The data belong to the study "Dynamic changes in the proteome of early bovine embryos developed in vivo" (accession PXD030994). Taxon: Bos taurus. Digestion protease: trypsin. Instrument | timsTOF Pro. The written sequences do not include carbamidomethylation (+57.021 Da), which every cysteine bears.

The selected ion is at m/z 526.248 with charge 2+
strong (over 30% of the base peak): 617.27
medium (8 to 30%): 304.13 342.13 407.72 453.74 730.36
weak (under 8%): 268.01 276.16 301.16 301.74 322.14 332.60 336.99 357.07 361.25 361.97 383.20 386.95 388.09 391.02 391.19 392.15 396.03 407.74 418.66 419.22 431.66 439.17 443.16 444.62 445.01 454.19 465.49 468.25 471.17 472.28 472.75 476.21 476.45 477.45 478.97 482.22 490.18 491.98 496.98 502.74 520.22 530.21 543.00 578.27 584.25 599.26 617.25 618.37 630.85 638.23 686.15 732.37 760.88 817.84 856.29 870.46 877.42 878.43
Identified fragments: 617.27 [y5+], 730.36 [y6+], 304.13 [b3-H2O+], 342.13 [int. PED], 599.26 [y5-H2O+], 520.22 [y4+], 471.17 [int. PEDE], 322.14 [b3+], 877.42 [y7+]
ID: SSFLPEDEK
Reliability: very high
Modified residues: none; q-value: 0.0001; Neutral mass: 1050.481 Da